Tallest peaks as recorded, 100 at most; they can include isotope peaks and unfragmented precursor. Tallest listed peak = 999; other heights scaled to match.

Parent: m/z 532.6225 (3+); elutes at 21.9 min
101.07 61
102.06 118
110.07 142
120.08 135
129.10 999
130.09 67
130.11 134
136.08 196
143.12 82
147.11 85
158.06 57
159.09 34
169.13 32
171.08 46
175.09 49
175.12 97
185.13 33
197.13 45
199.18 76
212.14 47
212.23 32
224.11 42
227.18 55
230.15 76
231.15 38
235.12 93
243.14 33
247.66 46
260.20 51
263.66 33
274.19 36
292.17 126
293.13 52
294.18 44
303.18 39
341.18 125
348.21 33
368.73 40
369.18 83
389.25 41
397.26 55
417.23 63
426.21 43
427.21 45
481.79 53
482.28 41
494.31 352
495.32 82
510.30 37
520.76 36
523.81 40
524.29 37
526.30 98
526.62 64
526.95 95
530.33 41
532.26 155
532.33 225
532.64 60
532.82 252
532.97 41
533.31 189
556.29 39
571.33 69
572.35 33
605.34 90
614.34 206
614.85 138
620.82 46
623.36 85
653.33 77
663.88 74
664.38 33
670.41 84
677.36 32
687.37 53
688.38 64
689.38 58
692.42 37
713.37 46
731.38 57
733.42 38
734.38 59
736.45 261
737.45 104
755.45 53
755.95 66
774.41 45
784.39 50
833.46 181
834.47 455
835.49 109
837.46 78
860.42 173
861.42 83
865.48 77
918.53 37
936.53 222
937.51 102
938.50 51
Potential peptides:
1. (-17.03)-QSAVYKAEIEPHLK (confidence 99%)
Theoretical neutral mass: 1594.8355 Da; Mass error: +6.4 ppm; Intensity explained: 50%; Bond coverage: 10 of 13; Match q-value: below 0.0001; Source protein: Ketol-acid reductoisomerase (NADP(+)) (ilvC, A0A8S0XBV1); Species: Acididesulfobacillus acetoxydans; Precursor neutral mass: 1594.846 Da
Explained peaks:
147.11 y1
260.20 y2
397.26 y3
494.31 y4
247.66 y4++
623.36 y5
736.45 y6
368.73 y6++
865.48 y7
936.53 y8
614.34 y10++
663.88 y11++
369.18 b4
731.38 b7
860.42 b8
129.10 y1-H2O
130.09 y1-NH3
605.34 y5-H2O
303.18 y5-H2O++
918.53 y8-H2O
523.81 y9-H2O++
524.29 y9-NH3++
713.37 b7-H2O
171.08 a2
341.18 a4
526.62 parent-H2O+++
526.95 parent-NH3+++
348.21 internal PHL
101.07 imm. Q
102.06 imm. E
110.07 imm. H
136.08 imm. Y
130.11 y1-H2O isotope
495.32 y4 isotope
614.85 y10++ isotope
664.38 y11++ isotope
737.45 y6 isotope
861.42 b8 isotope

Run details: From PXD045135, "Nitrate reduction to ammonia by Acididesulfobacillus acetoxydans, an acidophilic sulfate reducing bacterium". In terms of species, the sample is from Acididesulfobacillus acetoxydans. Conditions of this sample: strain: DSM 29876; material: cells; medium: anoxic basal medium with glycerol and yeast extract; time: mid-exponential phase; treatment: sulfate as electron acceptor (20 mM sulfate). The protein sample was treated with trypsin for digestion. MS2 spectra: HCD, acquired on Orbitrap Exploris 480.